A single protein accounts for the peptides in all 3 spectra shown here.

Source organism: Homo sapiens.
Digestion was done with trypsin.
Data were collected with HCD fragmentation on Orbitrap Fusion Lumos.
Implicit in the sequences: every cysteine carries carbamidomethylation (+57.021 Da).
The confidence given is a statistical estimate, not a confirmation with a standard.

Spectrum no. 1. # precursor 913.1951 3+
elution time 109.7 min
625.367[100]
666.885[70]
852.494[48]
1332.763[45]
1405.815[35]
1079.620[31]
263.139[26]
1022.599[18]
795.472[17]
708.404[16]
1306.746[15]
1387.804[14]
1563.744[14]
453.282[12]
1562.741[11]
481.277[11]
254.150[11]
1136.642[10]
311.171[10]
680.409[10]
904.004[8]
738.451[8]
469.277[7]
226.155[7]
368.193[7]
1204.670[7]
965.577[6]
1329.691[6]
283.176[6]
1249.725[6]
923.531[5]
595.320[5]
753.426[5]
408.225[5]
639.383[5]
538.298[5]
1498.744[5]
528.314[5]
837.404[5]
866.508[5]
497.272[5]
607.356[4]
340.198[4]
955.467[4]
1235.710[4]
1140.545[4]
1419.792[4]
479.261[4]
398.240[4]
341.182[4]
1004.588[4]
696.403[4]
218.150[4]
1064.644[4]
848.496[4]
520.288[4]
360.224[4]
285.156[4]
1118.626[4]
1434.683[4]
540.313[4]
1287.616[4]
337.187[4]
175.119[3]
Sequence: GLVGAAGLGGLGVGGLGVPGVGGLGGIPPAAAAK (very high, 99%)
Fragment assignments: y7 at 625.367, y16 2+ at 666.885, y10 at 852.494, y16 at 1332.763, b18 at 1405.815, b14 at 1079.620, b13 at 1022.599, y9 at 795.472, b17 at 1306.746, b18-H2O at 1387.804, PGVGGL internal at 481.277, GVP internal at 254.150, b15 at 1136.642, GVPG internal at 311.171, y8 at 738.451, b6 at 469.277, PGVGG internal at 368.193, y11 at 965.577, b16 at 1249.725, b12 at 923.531, b10 at 753.426, PPAAA internal at 408.225, b8 at 639.383, y6 at 528.314, b11 at 866.508, y15 at 1235.710, PPAAAA internal at 479.261, b5 at 398.240, b13-H2O at 1004.588, b9 at 696.403, y2 at 218.150, b11-H2O at 848.496, y4 at 360.224, GLGG internal at 285.156, b15-H2O at 1118.626, y13 2+ at 540.313, PPAA internal at 337.187

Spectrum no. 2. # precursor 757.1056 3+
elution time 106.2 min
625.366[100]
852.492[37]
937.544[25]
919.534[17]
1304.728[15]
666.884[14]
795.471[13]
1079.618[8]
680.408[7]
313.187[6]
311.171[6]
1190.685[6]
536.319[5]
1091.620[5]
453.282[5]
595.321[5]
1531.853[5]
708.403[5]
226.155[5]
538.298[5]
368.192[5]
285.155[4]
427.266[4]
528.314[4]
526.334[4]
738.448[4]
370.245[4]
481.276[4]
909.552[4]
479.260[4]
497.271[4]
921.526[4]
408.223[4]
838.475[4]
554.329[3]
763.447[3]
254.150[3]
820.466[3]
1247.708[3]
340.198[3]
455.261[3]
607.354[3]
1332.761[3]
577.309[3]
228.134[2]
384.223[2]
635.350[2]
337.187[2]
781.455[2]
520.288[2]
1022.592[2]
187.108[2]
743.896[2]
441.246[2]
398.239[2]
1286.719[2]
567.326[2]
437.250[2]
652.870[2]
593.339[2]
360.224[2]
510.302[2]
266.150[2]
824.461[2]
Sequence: GLGGLGVGGLGVPGVGGLGGIPPAAAAK (very high, 99%)
Fragment assignments: y7 at 625.366, y10 at 852.492, b12 at 937.544, b12-H2O at 919.534, b17 at 1304.728, y16 2+ at 666.884, y9 at 795.471, y13 at 1079.618, y7 2+ at 313.187, GVPG internal at 311.171, b15 at 1190.685, b7-H2O at 536.319, b14 at 1091.620, b20 at 1531.853, PGVGG internal at 368.192, b4 at 285.155, a6 at 427.266, y6 at 528.314, a7 at 526.334, y8 at 738.448, a5 at 370.245, PGVGGL internal at 481.276, a12 at 909.552, PPAAAA internal at 479.260, PPAAA internal at 408.223, b11 at 838.475, b7 at 554.329, b10-H2O at 763.447, GVP internal at 254.150, b11-H2O at 820.466, b16 at 1247.708, b6 at 455.261, y16 at 1332.761, b3 at 228.134, PPAA internal at 337.187, b10 at 781.455, y12 at 1022.592, b5 at 398.239, b17-H2O at 1286.719, b6-H2O at 437.250, b8-H2O at 593.339, y4 at 360.224, PPA internal at 266.150

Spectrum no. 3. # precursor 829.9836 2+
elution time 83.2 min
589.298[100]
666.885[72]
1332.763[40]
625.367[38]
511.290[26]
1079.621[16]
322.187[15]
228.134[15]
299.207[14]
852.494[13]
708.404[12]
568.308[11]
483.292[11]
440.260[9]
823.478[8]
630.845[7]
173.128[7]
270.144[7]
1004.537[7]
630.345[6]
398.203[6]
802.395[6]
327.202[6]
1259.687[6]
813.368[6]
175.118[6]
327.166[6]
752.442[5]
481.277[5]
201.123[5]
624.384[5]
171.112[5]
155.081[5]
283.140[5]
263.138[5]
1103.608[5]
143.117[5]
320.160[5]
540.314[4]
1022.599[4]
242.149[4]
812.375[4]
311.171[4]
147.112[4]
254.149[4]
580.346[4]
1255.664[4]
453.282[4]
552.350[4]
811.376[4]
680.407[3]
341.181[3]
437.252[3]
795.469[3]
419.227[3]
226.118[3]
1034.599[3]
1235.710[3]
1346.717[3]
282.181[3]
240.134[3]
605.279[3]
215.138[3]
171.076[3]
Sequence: GLGVPGVGGLGGIPPAAAAK (very high, 99%)
Fragment assignments: y16 2+ at 666.885, y16 at 1332.763, y7 at 625.367, y6-NH3 at 511.290, y13 at 1079.621, b3 at 228.134, a4 at 299.207, y10 at 852.494, y11 2+ at 483.292, b4 at 327.202, b6 at 481.277, y2-NH3 at 201.123, b2 at 171.112, PG internal at 155.081, a2 at 143.117, y13 2+ at 540.314, y12 at 1022.599, GVPG internal at 311.171, y1 at 147.112, GVP internal at 254.149, b7 at 580.346, a6 at 453.282, a7 at 552.350, y9 at 795.469, b13 at 1034.599, y15 at 1235.710, PAA internal at 240.134

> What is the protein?
Elastin (ELN, P15502).

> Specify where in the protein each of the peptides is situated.
GLVGAAGLGGLGVGGLGVPGVGGLGGIPPAAAAK (702-735), GLGGLGVGGLGVPGVGGLGGIPPAAAAK (708-735), GLGVPGVGGLGGIPPAAAAK (716-735).

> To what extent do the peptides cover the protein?
Of the 786 residues in the protein, the peptides cover 34, or 4%.